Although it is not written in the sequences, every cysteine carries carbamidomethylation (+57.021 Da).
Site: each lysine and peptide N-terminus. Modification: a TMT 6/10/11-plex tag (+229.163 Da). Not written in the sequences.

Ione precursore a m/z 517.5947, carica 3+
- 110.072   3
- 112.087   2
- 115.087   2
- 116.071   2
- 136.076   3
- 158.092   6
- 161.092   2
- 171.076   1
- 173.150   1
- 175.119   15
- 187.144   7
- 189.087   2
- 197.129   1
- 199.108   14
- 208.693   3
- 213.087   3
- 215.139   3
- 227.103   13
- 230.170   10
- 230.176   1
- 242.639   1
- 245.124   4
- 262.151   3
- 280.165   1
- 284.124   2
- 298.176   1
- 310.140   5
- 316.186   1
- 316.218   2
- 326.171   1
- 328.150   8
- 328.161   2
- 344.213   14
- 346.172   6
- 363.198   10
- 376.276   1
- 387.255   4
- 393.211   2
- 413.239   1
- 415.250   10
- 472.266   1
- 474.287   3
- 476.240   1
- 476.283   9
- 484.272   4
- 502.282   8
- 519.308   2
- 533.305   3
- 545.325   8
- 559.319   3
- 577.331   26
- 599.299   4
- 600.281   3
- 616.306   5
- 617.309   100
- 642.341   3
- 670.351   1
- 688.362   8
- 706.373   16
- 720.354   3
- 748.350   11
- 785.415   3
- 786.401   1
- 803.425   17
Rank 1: NASDMPETITSR (confident)
Modified residues: only the fixed ones; Elemental formula: C60[13C]4H108N17[15N]O24S; Calculated monoisotopic mass: 1549.7609 Da; Share of listed intensity explained: 88%; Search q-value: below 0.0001; From protein: Signal peptide peptidase (HM13, Q8TCT9); Residues whose order the peaks leave open: none
Identified fragments:
imm R-NH3 112.087
y1-NH3 158.092
internal TS-CO 161.092
internal TS-H2O 171.076
y1 175.119
internal TI-CO 187.144
internal TS 189.087
internal TI-H2O 197.129
internal PE-CO 199.108
internal TI 215.139
internal PE 227.103
cleaved tag 230.170
y2-NH3 245.124
y2 262.151
y5-H2O^2+ 280.165
internal TIT-H2O 298.176
internal PET-H2O 310.140
internal TIT 316.186
a1 316.218
internal PET 328.150
b1 344.213
y3-NH3 346.172
y3 363.198
a2 387.255
y7-H2O^2+ 393.211
b2 415.250
a3 474.287
y4 476.283
b3-H2O 484.272
b3 502.282
y5-H2O 559.319
y5 577.331
b4-H2O 599.299
b4-NH3 600.281
b4 617.309
y6-H2O 688.362
y6 706.373
a5 720.354
b5 748.350
y7-H2O 785.415
y7-NH3 786.401
y7 803.425

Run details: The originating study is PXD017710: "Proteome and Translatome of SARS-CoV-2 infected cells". The sample was sourced from Homo sapiens. Conditions of this sample: run type: fraction series; material: cells; fraction: 2. Protease for the digest: trypsin. Setup: Q Exactive HF, HCD.